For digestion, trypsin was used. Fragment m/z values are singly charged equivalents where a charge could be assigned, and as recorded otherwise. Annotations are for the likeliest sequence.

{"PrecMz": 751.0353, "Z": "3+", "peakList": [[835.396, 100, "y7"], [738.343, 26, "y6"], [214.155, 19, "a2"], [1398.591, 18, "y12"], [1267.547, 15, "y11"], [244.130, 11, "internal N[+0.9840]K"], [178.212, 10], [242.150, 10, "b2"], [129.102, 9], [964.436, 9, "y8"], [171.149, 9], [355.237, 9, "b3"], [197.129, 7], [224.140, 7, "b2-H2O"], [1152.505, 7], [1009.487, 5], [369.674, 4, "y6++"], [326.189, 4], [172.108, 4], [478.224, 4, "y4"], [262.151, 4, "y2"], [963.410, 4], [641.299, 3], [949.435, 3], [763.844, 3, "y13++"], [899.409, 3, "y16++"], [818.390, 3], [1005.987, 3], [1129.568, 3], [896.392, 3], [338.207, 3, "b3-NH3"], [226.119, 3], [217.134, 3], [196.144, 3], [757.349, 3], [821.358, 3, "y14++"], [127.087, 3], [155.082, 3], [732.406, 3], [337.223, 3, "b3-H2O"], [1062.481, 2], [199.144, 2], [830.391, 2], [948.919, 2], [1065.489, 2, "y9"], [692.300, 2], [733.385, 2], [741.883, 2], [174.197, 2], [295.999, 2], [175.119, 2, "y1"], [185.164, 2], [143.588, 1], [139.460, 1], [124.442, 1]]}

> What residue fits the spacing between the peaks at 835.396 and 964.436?
gap=129.040; residue=glutamate (E); residue mass=129.043

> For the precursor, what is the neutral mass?
Neutral mass: 2250.084 Da; formula: (m/z − 1.00728) × 3.

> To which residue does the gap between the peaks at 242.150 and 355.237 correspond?
The residue matching the gap of 113.087 is leucine or isoleucine (L/I), residue mass 113.084.

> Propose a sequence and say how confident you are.
QLIVGVN[+0.9840]KMDSTEPPYSESR [firm, 98%]

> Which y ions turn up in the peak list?
y1, y2, y4, y6, y7, y8, y9, y11, y12, y13, y14 and y16.

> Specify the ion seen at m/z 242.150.
The ion b2 gives the peak at m/z 242.150; it corresponds to the first 2 residues (QL), charge 1+.

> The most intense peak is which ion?
The annotation at m/z 835.396 is y7, which stands for the last 7 residues (PPYSESR), charge 1+.

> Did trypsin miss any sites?
1 missed: after K8.